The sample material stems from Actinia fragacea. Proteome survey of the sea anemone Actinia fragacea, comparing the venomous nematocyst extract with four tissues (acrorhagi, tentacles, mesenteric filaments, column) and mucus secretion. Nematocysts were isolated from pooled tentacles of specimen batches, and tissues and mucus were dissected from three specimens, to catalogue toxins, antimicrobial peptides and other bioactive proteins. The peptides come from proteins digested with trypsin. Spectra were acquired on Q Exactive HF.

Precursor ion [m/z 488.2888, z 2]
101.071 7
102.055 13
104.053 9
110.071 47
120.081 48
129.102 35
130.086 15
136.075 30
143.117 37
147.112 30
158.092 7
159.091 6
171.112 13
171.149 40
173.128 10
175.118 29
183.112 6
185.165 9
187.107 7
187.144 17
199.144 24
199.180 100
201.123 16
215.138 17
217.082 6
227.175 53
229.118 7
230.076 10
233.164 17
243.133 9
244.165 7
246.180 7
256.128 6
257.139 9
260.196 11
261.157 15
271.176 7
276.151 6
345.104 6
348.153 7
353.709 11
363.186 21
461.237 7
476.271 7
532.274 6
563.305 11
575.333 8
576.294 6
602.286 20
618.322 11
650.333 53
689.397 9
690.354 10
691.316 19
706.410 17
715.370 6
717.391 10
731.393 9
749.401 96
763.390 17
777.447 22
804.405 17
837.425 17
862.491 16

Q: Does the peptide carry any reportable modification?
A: No.

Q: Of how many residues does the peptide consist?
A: Residues: 9.

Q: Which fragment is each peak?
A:
ion	m/z
imm E	102.055
y1-H2O	129.102
y1-NH3	130.086
y1	147.112
a2	199.180
b2	227.175
y2	276.151
y3	363.186
y4	476.271
y5	563.305
y6	650.333
y7-H2O	731.393
y7	749.401
y8	862.491

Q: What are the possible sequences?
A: LLVSSLSEK [0.99]

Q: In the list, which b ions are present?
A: b2.

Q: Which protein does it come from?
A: ATPase ASNA1 homolog (LOC116288856, A0A6P8HG64, Actinia tenebrosa), residues 326 to 334.

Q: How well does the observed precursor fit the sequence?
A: Theory gives m/z 488.2897; the error is then -1.8 ppm.

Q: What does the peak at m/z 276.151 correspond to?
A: At m/z 276.151 the ion is y2, which denotes the last 2 residues (EK), charge 1+.